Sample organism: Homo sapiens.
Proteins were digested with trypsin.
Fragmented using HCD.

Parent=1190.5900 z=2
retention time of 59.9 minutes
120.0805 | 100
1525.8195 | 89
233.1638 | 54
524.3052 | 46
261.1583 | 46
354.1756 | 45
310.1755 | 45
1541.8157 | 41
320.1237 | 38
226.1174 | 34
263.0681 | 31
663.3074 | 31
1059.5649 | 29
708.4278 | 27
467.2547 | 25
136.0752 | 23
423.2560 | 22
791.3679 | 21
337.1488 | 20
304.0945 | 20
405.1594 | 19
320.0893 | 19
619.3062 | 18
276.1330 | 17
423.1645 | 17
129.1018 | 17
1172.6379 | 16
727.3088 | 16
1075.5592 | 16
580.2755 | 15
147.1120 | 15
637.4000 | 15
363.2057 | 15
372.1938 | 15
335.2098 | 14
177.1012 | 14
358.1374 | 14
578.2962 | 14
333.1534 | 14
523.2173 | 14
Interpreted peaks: 147.1120 = y1, 310.1755 = y2, 423.2560 = y3, 524.3052 = y4, 708.4278 = y6, 1059.5649 = y9, 1172.6379 = y10, 1525.8195 = y13, 261.1583 = b2, 523.2173 = b4, 727.3088 = b6, 129.1018 = y1-H2O, 663.3074 = b6-CH4SO, 791.3679 = b7-CH4SO, 233.1638 = a2, 226.1174 = int QP, 263.0681 = int M[Oxidation]D, 276.1330 = int FQ, 320.0893 = int M[Oxidation]DG, 320.1237 = int DGF, 333.1534 = int GFQ, 354.1756 = int QPQ, 120.0805 = imm(F), 136.0752 = imm(Y)
Candidate: FLM[Oxidation]DGFQPQQLSTYALTLYK (99%)
Elemental formula: C111H166N24O32S
Theoretical neutral mass: 2379.1821 Da
Precursor error: -7.0 ppm
Intensity explained: 73%
Cleavages seen: 11 of 19
Stretches of unproven order: F1-L2, M3-D4, G5-F6, P8-Q10, S12-Y14, A15-L16